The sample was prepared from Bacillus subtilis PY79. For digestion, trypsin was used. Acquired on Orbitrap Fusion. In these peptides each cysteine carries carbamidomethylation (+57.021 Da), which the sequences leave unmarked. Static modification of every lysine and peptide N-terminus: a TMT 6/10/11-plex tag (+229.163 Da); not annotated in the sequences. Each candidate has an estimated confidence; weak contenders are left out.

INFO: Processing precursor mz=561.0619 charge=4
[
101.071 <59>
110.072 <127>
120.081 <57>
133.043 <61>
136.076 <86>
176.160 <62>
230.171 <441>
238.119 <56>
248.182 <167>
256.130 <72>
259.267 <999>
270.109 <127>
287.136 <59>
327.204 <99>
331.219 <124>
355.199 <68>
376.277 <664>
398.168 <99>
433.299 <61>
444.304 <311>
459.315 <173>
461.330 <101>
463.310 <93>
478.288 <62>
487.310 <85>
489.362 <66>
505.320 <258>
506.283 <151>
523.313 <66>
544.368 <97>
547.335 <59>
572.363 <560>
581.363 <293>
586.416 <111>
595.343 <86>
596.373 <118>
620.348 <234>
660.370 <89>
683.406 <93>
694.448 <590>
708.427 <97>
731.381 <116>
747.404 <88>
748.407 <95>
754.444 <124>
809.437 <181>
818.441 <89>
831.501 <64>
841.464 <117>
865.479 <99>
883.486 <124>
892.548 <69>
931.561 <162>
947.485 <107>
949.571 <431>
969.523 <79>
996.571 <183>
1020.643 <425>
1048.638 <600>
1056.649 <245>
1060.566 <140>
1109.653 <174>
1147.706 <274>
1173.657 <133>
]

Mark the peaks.
y1 +K = 376.277, y2 +M(ox) = 523.313, y3 +H = 660.370, y4 +S = 747.404, y5 +A = 818.441, y6 +E = 947.485, y7 +L = 1060.566, y8 +I = 1173.657, b1 +T = 331.219, b2 +L = 444.304, b3 +Q = 572.363, b6 +PGD = 841.464, b7 +Q = 969.523, y2-CH4SO = 459.315, y2-NH3 = 506.283, y3-CH4SO = 596.373, y4-CH4SO = 683.406, y5-CH4SO = 754.444, y6-CH4SO = 883.486, y7-CH4SO = 996.571, y8-CH4SO = 1109.653, b5-H2O = 708.427, a3 = 544.368, int. PGD = 270.109, int. QPGD = 398.168, immonium Q = 101.071, immonium H = 110.072, whole tag = 230.171

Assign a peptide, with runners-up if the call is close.
TLQPGDQVILEASHM(ox)K
Confidence in the match: very high, 99%
Likely co-fragmented peptide: LTHLPTGVVVSCQDEK, 4+, precursor 561.06. Ions: y2 = 505.320, b3 = 581.363, y3 = 620.348, b4 = 694.448, y4 = 748.407, b6 = 892.548, b7 = 949.571, b8 = 1048.638, b9 = 1147.706